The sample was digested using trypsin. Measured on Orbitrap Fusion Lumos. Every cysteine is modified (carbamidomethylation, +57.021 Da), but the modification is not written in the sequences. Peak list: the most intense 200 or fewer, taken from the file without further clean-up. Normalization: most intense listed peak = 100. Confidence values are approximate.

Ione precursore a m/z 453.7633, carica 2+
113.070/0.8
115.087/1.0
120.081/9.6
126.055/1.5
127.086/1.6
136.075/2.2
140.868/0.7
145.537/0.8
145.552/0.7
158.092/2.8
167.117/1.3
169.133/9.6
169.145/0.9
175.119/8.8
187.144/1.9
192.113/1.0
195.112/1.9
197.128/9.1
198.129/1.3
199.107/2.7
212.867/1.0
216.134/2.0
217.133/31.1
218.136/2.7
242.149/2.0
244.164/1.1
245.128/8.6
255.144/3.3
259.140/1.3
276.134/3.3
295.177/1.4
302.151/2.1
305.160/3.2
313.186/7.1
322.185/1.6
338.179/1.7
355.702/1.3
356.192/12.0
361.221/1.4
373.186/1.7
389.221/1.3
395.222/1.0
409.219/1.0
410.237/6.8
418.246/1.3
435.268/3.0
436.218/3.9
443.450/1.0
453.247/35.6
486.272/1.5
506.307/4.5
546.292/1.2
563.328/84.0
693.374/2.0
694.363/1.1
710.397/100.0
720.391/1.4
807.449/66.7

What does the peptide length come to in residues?
Peptide length = 8 residues.

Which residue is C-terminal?
R = arginine.

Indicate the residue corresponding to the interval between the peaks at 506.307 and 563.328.
Gap 57.021: glycine (G), residue mass 57.021.

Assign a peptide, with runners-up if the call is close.
VPFGALFR (prob. 0.99)

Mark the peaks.
710.397 y6, 563.328 y5, 807.449 y7, 217.133 PF-CO internal, 169.133 a2, 120.081 imm(F), 197.128 b2, 175.119 y1, 245.128 PF internal, 506.307 y4, 276.134 FGA internal, 305.160 y2-NH3, 435.268 y3, 158.092 y1-NH3, 218.136 PF-CO internal M+1, 302.151 PFG internal, 242.149 GAL internal, 693.374 y6-NH3, 373.186 PFGA internal, 322.185 y2, 486.272 PFGAL internal, 355.702 y6 2+, 198.129 b2 M+1, 418.246 y3-NH3

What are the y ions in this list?
y1, y2, y3, y4, y5, y6 and y7.

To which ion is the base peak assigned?
It is y6 at m/z 710.397: the last 6 residues (FGALFR), charge 1+.

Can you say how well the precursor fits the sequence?
Calculated m/z 453.7634 implies an error of -0.3 ppm.

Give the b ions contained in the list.
b2.